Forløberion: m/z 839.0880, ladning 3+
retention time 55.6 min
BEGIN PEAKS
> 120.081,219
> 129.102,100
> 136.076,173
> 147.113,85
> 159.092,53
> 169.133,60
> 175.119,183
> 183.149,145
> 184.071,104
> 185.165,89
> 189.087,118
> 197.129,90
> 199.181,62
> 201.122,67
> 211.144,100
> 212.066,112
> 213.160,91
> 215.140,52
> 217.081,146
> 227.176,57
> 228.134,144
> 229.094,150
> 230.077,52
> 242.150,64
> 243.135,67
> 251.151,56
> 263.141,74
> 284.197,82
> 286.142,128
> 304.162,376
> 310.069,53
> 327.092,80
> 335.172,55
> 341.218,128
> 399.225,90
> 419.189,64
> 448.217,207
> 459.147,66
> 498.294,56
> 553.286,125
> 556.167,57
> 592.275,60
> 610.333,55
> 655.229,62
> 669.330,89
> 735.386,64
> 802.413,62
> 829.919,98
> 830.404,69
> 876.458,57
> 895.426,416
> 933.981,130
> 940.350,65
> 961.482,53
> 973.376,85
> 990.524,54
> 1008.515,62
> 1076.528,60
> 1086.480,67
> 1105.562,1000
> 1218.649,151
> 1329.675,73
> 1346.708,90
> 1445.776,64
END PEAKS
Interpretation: NNDDNVDGLLVQLPLPEHIDER - 99%
Modifications: none
Calculated monoisotopic mass: 2514.2350 Da
Protein match: Bifunctional methylenetetrahydrofolate dehydrogenase/cyclohydrolase, mitochondrial (MTHFD2, P13995)
Location: 121-142
Protein's organism: Homo sapiens
Cleavage: one end was not made by the enzyme
Peak identities: {"175.119": "y1", "183.149": "internal LP-CO", "185.165": "internal LV-CO", "199.181": "internal LL-CO", "211.144": "internal LP", "212.066": "b2-NH3", "213.160": "internal LV", "227.176": "internal LL", "228.134": "internal VQ", "229.094": "b2", "230.077": "internal ND", "242.150": "internal QL", "251.151": "internal HI", "284.197": "internal GLL", "286.142": "internal DGL", "304.162": "y2", "327.092": "b3-NH3", "335.172": "y5++", "341.218": "internal LVQ", "399.225": "internal DGLL", "419.189": "y3", "448.217": "y7++", "459.147": "b4", "553.286": "y9++", "556.167": "b5-NH3", "592.275": "internal PEHID", "655.229": "b6-NH3", "669.330": "y5", "895.426": "y7", "1008.515": "y8", "1105.562": "y9", "1218.649": "y10", "1329.675": "y11-NH3", "1346.708": "y11", "1445.776": "y12"}

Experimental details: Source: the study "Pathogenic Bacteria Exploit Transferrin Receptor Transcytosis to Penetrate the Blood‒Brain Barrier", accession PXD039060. The sample was obtained from Homo sapiens. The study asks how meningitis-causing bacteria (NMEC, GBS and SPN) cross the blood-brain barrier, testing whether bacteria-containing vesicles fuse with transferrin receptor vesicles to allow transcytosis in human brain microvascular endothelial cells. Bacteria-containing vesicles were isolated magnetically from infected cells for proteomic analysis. Conditions of this sample: strain: HBMEC (human brain microvascular endothelial cells). Enzyme: trypsin. Instrument: Q Exactive HF, HCD.